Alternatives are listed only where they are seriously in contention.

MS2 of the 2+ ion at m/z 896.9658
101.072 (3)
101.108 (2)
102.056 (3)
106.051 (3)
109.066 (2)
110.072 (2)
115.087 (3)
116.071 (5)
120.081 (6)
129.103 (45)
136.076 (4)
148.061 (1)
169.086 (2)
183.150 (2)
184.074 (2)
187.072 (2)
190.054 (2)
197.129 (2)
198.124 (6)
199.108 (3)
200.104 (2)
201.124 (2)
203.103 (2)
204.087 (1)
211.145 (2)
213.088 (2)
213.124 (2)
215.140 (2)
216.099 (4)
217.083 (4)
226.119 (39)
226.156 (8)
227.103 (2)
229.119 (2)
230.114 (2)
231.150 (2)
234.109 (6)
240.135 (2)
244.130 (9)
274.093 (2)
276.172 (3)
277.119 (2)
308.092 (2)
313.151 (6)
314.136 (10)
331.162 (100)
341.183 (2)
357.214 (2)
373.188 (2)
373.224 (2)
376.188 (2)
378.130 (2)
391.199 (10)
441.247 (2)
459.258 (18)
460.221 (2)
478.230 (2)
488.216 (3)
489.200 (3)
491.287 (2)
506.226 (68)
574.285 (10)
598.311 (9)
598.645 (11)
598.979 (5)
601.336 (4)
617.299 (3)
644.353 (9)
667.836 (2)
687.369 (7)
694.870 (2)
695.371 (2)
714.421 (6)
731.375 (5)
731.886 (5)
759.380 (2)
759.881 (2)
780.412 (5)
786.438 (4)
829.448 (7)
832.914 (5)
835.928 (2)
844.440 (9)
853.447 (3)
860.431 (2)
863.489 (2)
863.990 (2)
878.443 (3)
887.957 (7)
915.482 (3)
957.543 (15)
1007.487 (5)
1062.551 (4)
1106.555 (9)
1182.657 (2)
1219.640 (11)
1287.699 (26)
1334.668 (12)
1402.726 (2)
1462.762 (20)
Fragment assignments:
imm Q	101.072
a1	101.108
imm E	102.056
y1	106.051
imm F	120.081
internal PQ-CO	198.124
internal EV-CO	201.124
internal DP	213.088
y2-H2O	216.099
y2-NH3	217.083
internal PQ	226.119
internal PK	226.156
internal EV	229.119
y2	234.109
internal DK	244.130
b2	276.172
internal FE	277.119
y3-H2O	313.151
y3-NH3	314.136
y3	331.162
internal DPK	341.183
internal IDK	357.214
b3-H2O	373.188
internal PKF	373.224
internal FEV	376.188
internal FDD	378.130
b3	391.199
y4-H2O	441.247
y4	459.258
a4	478.230
b4-H2O	488.216
b4-NH3	489.200
b4	506.226
y5	574.285
internal PKFEV	601.336
y11++	644.353
b11++	667.836
y6	687.369
internal PKFEVI	714.421
b6	731.375
b12++	731.886
y13++	759.380
y13++ 13C	759.881
b13++	780.412
y7	786.438
y14++	832.914
b14-NH3++	835.928
b14++	844.440
b7-H2O	860.431
b7	878.443
precursor-H2O++	887.957
y8	915.482
b8	1007.487
y9	1062.551
b9	1106.555
b10	1219.640
y11	1287.699
b11	1334.668
y12	1402.726
b12	1462.762
Proposed peptide: KFDDPKFEVIDKPQS
How sure: secure
Mods: none; Formula: C82H125N19O26; Bonds covered: 13 of 14; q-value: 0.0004; From protein: ATP synthase peripheral stalk subunit F6, mitochondrial (Atp5pf, P97450); Position in protein: 94-108

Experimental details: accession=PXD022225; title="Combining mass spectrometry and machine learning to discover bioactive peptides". Taxonomy: Mus musculus. The samples were not digested with a protease. Which fragmentation method? HCD.